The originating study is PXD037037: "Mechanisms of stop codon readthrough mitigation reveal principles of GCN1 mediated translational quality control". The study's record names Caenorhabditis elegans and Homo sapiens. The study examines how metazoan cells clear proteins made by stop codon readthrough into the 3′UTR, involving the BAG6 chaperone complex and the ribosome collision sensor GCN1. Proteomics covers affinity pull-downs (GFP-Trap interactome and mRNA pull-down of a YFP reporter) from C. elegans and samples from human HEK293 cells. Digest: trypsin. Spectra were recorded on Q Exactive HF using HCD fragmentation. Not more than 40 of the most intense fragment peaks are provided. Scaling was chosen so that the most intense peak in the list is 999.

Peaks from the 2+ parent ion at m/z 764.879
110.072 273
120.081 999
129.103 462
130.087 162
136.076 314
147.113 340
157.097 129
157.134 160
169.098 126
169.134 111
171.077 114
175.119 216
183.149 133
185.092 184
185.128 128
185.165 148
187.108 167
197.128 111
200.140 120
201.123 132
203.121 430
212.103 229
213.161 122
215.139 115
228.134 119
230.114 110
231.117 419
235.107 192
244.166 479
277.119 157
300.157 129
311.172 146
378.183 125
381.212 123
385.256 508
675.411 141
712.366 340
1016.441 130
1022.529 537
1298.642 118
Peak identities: 175.119 [y1+ +R]; 385.256 [y3+ +PL]; 712.366 [y6+ +PDD]; 1022.529 [y9+ +PNV]; 1298.642 [y11+ +FE]; 231.117 [b2+ +MV]; 378.183 [b3+ +F]; 203.121 [a2+]; 169.134 [VP-CO internal]; 197.128 [VP internal]; 212.103 [PN internal]; 277.119 [FE internal]; 311.172 [PNV internal]; 120.081 [F immonium]
Best hit: MVFEPNVPDDPLR (very high)
Mods: none | Molecular formula: C68H105N17O21S | Bond coverage: 6 of 12 | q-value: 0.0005 | Source protein: CRAL-TRIO domain-containing protein (unc-73, O61528) | Protein positions: 2065-2077 | Order not shown by the fragments: M1-V2, P5-V7, P8-D10, P11-L12